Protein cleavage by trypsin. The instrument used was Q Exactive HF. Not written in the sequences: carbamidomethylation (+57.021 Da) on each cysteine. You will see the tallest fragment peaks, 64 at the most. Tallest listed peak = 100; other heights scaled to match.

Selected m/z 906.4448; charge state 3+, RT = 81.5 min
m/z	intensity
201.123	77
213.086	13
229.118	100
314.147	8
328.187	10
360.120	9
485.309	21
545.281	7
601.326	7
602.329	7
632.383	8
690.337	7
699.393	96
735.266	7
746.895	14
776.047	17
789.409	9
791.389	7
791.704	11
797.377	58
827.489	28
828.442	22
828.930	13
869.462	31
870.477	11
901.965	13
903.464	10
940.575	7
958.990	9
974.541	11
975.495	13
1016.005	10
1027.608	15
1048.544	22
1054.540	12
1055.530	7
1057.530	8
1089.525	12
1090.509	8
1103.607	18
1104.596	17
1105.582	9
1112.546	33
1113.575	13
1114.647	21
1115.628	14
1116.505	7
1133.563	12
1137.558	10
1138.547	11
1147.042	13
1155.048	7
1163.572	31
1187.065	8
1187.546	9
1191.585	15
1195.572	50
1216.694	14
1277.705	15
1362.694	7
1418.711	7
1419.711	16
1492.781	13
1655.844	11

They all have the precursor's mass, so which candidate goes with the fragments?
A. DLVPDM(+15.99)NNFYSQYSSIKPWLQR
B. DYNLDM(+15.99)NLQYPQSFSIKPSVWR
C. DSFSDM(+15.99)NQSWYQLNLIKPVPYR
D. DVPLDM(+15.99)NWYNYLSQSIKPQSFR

Option A. Matched fragment ions of the b and y series: 19 for A, 0 for B, 0 for C and 5 for D.

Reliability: 0.90
Annotated peaks:
m/z 229.118: b2
m/z 699.393: y5
m/z 201.123: a2
m/z 797.377: y19+++
m/z 1195.572: y19++
m/z 1163.572: y19-CH4SO++
m/z 827.489: y6
m/z 828.442: y13++
m/z 1114.647: y9
m/z 1027.608: y8
m/z 1277.705: y10
m/z 746.895: y12++
m/z 1147.042: y18++
m/z 1492.781: y12
m/z 901.965: y14++
m/z 213.086: internal-PD
m/z 1089.525: y17++
m/z 1655.844: y13
m/z 1138.547: y18-NH3++
m/z 1016.005: y16++
m/z 328.187: b3
m/z 360.120: internal-PDM(+15.99)
m/z 958.990: y15++
m/z 1057.530: y17-CH4SO++
m/z 1187.065: y19-NH3++
m/z 940.575: y7
m/z 602.329: y4